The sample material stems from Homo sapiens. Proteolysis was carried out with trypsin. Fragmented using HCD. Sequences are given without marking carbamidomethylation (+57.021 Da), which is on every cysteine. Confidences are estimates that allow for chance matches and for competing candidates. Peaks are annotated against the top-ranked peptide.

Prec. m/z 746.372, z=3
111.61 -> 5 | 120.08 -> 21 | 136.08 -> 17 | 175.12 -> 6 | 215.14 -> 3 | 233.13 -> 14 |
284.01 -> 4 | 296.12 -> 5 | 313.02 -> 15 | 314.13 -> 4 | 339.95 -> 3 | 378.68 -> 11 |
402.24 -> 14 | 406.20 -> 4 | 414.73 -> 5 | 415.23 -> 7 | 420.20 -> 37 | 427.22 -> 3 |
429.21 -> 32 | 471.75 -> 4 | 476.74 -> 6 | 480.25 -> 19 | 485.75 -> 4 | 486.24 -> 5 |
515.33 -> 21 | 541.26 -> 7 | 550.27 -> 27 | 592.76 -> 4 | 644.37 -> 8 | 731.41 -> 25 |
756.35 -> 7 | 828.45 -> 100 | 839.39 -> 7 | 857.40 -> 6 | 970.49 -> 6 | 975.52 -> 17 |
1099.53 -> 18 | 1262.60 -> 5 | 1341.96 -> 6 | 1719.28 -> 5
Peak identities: {"175.12": "y1 +R", "402.24": "y4 +GGL", "515.33": "y5 +L", "644.37": "y6 +E", "731.41": "y7 +S", "828.45": "y8 +P", "414.73": "y8++", "975.52": "y9 +F", "480.25": "b3 +RWH", "756.35": "b5 +FE", "378.68": "b5++", "857.40": "b6 +T", "429.21": "b6++", "970.49": "b7 +L", "485.75": "b7++", "1099.53": "b8 +E", "550.27": "b8++", "1262.60": "b9 +Y", "839.39": "b6-H2O", "420.20": "b6-H2O++", "476.74": "b7-H2O++", "541.26": "b8-H2O++", "215.14": "int(TL)", "296.12": "int(PSE-H2O)", "314.13": "int(PSE)", "406.20": "int(LEY)", "427.22": "int(PSEL)", "120.08": "immonium F", "136.08": "immonium Y", "486.24": "b7++ iso1"}
Peptide: RWHFETLEYFPSELGGLR
Conf.: 99%
PTMs: none
Monoisotopic mass: 2236.1065 Da
Bond coverage: 12 of 17
Source protein: Peptide chain release factor 1-like, mitochondrial (MTRF1L, Q9UGC7)
Location: 161-178
Precursor neutral mass: 2236.094 Da
Order not fixed by the main ion series: R1-H3, F4-E5, G15-L17